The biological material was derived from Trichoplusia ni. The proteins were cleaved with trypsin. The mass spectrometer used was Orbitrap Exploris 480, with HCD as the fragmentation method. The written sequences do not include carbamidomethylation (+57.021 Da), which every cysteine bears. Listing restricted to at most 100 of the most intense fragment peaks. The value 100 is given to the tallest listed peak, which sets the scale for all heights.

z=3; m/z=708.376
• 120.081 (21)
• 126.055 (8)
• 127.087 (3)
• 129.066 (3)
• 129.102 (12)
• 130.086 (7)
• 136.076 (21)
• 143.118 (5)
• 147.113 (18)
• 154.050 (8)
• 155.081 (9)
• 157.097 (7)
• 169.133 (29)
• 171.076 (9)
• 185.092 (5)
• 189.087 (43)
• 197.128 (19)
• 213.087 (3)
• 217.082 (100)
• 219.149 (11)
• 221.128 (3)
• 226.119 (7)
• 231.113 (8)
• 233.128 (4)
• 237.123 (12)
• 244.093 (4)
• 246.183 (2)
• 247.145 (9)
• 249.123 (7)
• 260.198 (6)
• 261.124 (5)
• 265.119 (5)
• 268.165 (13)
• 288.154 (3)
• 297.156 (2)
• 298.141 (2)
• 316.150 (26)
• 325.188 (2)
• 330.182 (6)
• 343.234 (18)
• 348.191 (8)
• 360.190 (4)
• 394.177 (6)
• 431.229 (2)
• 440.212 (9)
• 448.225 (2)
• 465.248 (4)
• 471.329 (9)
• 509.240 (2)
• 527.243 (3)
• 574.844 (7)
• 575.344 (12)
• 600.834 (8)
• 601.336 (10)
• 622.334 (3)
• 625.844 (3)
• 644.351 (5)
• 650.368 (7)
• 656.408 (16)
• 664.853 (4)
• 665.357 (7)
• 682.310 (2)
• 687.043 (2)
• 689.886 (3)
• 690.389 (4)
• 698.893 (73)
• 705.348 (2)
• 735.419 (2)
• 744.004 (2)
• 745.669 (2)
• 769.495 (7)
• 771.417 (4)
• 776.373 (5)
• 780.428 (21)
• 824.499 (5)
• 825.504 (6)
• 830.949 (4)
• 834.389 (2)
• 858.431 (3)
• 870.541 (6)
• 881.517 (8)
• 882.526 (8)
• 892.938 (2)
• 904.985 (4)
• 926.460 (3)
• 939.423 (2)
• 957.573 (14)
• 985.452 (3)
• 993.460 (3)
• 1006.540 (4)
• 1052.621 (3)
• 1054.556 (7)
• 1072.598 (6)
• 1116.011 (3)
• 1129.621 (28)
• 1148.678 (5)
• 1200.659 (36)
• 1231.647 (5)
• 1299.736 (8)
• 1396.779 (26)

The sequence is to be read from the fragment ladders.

Precursor m/z = 708.376, charge = 3+, neutral mass = 2122.106 Da.

y ladder as read from the C-terminus, with water plus a proton (19.018) as the base:
y1 147.113: +128.095 = K
y2 246.183: +99.070 = V
y3 343.234: +97.051 = P
y4 471.329: +128.095 = K
y6 656.408: +185.079 = a gap that could be A + N, or G + Q
y7 769.495: +113.087 = L/I
y8 870.541: +101.046 = T
y9 957.573: +87.032 = S
y10 1072.598: +115.025 = D
y11 1129.621: +57.023 = G
y12 1200.659: +71.038 = A
y13 1299.736: +99.077 = V
y14 1396.779: +97.043 = P
What remains between the final y ion and the whole peptide (MH+)? 726.33 = an unassigned stretch

The b-ion series, read from the N-terminus, with a start of 1.007 (one proton):
b2 217.082: +216.075 = a gap that could be D + T, or E + S
b3 316.150: +99.068 = V

b 316.150 plus y 1396.779 differs from the neutral mass plus two protons by 411.19 = an unassigned stretch

Together the steps give [216.075 Da]V[411.19 Da]PVAGDSTL[185.079 Da]KPVK, with each open stretch written as its mass. L = Leu or Ile.

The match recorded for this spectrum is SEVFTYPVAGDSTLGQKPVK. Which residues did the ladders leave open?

Gap 216.075 -> SE (216.075)
Gap 411.19 -> FTY (411.179)
Gap 185.079 -> GQ (185.080)
Whole peptide: calculated 2122.095 Da, measured 2122.106.

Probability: 90%
Identified fragments: F immonium = 120.081 | internal-AG = 129.066 | y1-H2O = 129.102 | y1-NH3 = 130.086 | Y immonium = 136.076 | y1 = 147.113 | internal-PV-CO = 169.133 | a2 = 189.087 | internal-PV = 197.128 | b2 = 217.082 | internal-VF-CO = 219.149 | internal-FT-CO = 221.128 | internal-FT-H2O = 231.113 | internal-YP-CO = 233.128 | internal-TY-CO = 237.123 | internal-AGD = 244.093 | y2 = 246.183 | internal-VF = 247.145 | internal-FT = 249.123 | internal-YP = 261.124 | internal-TY = 265.119 | internal-PVA = 268.165 | a3 = 288.154 | b3-H2O = 298.141 | b3 = 316.150 | internal-PVAG = 325.188 | internal-VFT-H2O = 330.182 | y3 = 343.234 | internal-VFT = 348.191 | internal-YPV = 360.190 | internal-YPVA = 431.229 | internal-PVAGD = 440.212 | y4 = 471.329 | internal-FTYP = 509.240 | internal-PVAGDS = 527.243 | y12++ = 600.834 | y12++ 13C = 601.336 | y13++ = 650.368 | y6 = 656.408 | y14-H2O++ = 689.886 | y14++ = 698.893 | y7 = 769.495 | y15-H2O++ = 771.417 | y15++ = 780.428 | y16++ = 830.949 | y8 = 870.541 | y9 = 957.573 | y10 = 1072.598 | y11 = 1129.621 | y12 = 1200.659 | y13 = 1299.736 | y14 = 1396.779